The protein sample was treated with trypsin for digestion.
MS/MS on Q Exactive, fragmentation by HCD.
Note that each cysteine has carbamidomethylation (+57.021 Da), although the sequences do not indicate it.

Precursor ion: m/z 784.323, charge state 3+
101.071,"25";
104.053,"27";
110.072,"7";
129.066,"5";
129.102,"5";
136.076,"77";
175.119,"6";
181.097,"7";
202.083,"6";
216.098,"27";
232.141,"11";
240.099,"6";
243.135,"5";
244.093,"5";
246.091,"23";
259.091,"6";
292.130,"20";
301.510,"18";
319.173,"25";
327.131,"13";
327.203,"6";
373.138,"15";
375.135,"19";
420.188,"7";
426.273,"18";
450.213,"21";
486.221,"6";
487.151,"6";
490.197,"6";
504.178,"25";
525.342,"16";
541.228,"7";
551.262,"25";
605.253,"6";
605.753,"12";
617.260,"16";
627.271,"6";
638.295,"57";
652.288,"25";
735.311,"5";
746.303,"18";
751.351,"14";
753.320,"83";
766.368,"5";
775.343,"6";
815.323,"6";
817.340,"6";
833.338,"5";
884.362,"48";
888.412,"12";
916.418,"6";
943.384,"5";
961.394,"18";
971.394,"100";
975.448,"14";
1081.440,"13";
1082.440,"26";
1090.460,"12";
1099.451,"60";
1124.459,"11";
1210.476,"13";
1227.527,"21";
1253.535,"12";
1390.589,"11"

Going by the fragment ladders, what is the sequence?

Precursor at m/z 784.323 and 3+, hence neutral mass 2349.947 Da.

For the y series, read from the C-terminus and start from water plus a proton (19.018):
y1 175.119: +156.101 = R
y2 232.141: +57.022 = G
y3 319.173: +87.032 = S
y4 450.213: +131.040 = M
y5 551.262: +101.049 = T
y6 638.295: +87.033 = S
y7 753.320: +115.025 = D
y8 884.362: +131.042 = M
y9 971.394: +87.032 = S
y10 1099.451: +128.057 = Q
y12 1390.589: +291.138 = a gap, perhaps Q + Y
Last y ion to MH+: 960.37 = a gap, not read here

b-ion ladder, read starting at the N-terminus, from a single proton (1.007):
b2 246.091: +245.084 = a gap, perhaps M + N
b3 375.135: +129.044 = E
b4 504.178: +129.043 = E
b5 617.260: +113.082 = L/I
b6 746.303: +129.043 = E
b7 833.338: +87.035 = S
b8 961.394: +128.056 = Q
b9 1124.459: +163.065 = Y

Given the precursor mass, the b ion at 1124.459 and the y ion at 1099.451 break bonds that are 128.05 apart: Q

Sequence with mass gaps: {245.084}EELESQYQQSMDSTMSGR. L is written for L/I.

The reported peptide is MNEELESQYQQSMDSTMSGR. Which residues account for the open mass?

245.084 Da is MN, whose residues add up to 245.083.
Whole peptide: calculated 2349.951 Da, measured 2349.947.

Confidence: 99%
Peaks accounted for: Imm-Q = 101.071, Imm-M = 104.053, Imm-Y = 136.076, y1 = 175.119, int SQ = 216.098, y2 = 232.141, int EL = 243.135, int NE = 244.093, b2 = 246.091, int EE = 259.091, int QY = 292.130, y3 = 319.173, int NEE = 373.138, b3 = 375.135, int QYQ = 420.188, y4 = 450.213, int NEEL = 486.221, b4-NH3 = 487.151, b4 = 504.178, y10-H2O++ = 541.228, y5 = 551.262, y11-H2O++ = 605.253, y11-NH3++ = 605.753, b5 = 617.260, y6 = 638.295, y7-H2O = 735.311, b6 = 746.303, y7 = 753.320, b7-H2O = 815.323, b7 = 833.338, y8 = 884.362, b8-H2O = 943.384, b8 = 961.394, y9 = 971.394, y10-H2O = 1081.440, y10 = 1099.451, b9 = 1124.459, y11-NH3 = 1210.476, y12 = 1390.589